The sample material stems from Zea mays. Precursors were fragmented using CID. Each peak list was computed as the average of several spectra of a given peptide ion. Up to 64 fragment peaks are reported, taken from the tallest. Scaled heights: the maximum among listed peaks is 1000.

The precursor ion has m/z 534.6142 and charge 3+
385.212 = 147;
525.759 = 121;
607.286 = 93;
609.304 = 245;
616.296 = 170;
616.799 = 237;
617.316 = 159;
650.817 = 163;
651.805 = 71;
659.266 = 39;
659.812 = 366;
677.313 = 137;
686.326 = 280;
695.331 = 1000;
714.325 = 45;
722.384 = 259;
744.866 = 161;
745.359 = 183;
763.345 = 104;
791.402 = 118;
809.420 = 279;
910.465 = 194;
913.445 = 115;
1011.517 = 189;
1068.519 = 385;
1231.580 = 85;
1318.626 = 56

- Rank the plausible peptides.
  - LVASYGTTSISHHTK (confident)

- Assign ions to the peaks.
  385.212 y3, 525.759 y10-H2O++, 607.286 y11-H2O++, 609.304 y5, 616.296 y11++, 616.799 y11++ M+1, 650.817 y12-H2O++, 659.812 y12++, 686.326 y13-H2O++, 695.331 y13++, 722.384 y6, 744.866 y14++, 745.359 y14++ M+1, 791.402 y7-H2O, 809.420 y7, 910.465 y8, 1011.517 y9, 1068.519 y10, 1231.580 y11, 1318.626 y12